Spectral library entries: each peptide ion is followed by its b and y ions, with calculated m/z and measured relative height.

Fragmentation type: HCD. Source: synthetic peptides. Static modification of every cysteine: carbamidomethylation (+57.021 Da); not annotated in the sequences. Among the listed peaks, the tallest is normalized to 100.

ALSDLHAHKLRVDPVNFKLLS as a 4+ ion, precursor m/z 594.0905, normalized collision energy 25
[106.050,8] (y1)
[110.071,1] (H immonium)
[185.128,20] (b2)
[219.134,2] (y2)
[272.160,1] (b3)
[332.218,2] (y3)
[361.216,1] (y6++)
[486.272,10] (b13+++)
[487.264,2] (b9++)
[518.623,13] (b14+++)
[551.646,4] (b15+++)
[555.998,2] (y14+++)
[625.363,5] (y16+++)
[663.058,7] (y17+++)
[701.401,7] (y18+++)
[719.076,3] (b19+++)
[721.424,8] (y6)
[730.411,100] (y19+++)
[768.106,8] (y20+++)
[777.431,14] (b14++)
[826.965,3] (b15++)
[917.545,9] (y8)

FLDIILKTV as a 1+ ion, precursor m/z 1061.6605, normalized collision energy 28
[219.134,2] (y2)
[261.160,6] (b2)
[347.229,26] (y3)
[376.187,55] (b3)
[460.313,25] (y4)
[489.271,100] (b4)
[573.397,8] (y5)
[602.355,100] (b5)
[686.481,8] (y6)
[715.439,41] (b6)
[801.508,4] (y7)
[843.534,11] (b7)
[944.582,58] (b8)

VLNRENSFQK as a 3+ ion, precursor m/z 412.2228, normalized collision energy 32
[147.113,46] (y1)
[213.160,12] (b2)
[275.171,13] (y2)
[422.240,6] (y3)
[454.733,4] (y7++)
[483.304,1] (b4)
[509.272,6] (y4)
[511.754,82] (y8++)
[568.296,100] (y9++)
[612.346,1] (b5)
[623.315,4] (y5)
[726.389,1] (b6)
[752.357,4] (y6)
[813.421,2] (b7)
[908.458,1] (y7)
[960.490,1] (b8)
[1022.501,1] (y8)

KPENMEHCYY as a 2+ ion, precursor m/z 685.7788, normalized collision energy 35
[182.081,42] (y1)
[226.155,26] (b2)
[345.145,27] (y2)
[355.198,7] (b3)
[433.695,86] (b7++)
[513.710,85] (b8++)
[595.242,15] (b9++)
[600.281,9] (b5)
[621.731,13] (y9++)
[642.234,42] (y4)
[729.324,70] (b6)
[866.383,100] (b7)
[1016.360,16] (y7)
[1026.413,18] (b8)
[1242.455,36] (y9)

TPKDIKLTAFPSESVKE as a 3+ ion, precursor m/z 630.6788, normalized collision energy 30
[148.060,14] (y1)
[199.108,11] (b2)
[276.155,43] (y2)
[278.160,1] (b5++)
[327.203,6] (b3)
[342.208,5] (b6++)
[375.224,5] (y3)
[388.195,57] (y7++)
[398.750,15] (b7++)
[442.230,16] (b4)
[449.274,12] (b8++)
[461.729,13] (y8++)
[462.256,10] (y4)
[484.792,17] (b9++)
[547.772,1] (y10++)
[555.314,20] (b5)
[558.327,27] (b10++)
[591.298,6] (y5)
[604.314,1] (y11++)
[606.853,5] (b11++)
[650.369,5] (b12++)
[668.361,3] (y12++)
[678.330,13] (y6)
[683.409,11] (b6)
[714.890,7] (b13++)
[724.903,4] (y13++)
[758.406,12] (b14++)
[775.383,100] (y7)
[782.417,4] (y14++)
[796.493,7] (b7)
[807.940,6] (b15++)
[846.464,8] (y15++)
[871.988,2] (b16++)
[894.991,2] (y16++)
[897.540,3] (b8)
[922.452,19] (y8)
[968.578,5] (b9)
[993.489,12] (y9)
[1094.536,10] (y10)
[1115.646,12] (b10)
[1207.620,3] (y11)

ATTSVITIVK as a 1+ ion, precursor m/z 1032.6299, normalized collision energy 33
[147.113,13] (y1)
[173.092,7] (b2)
[246.181,31] (y2)
[274.140,3] (b3)
[359.265,27] (y3)
[361.172,28] (b4)
[460.240,82] (b5)
[460.313,100] (y4)
[573.324,30] (b6)
[573.397,54] (y5)
[672.465,10] (y6)
[674.372,48] (b7)
[759.497,12] (y7)
[787.456,16] (b8)
[860.545,5] (y8)
[886.524,7] (b9)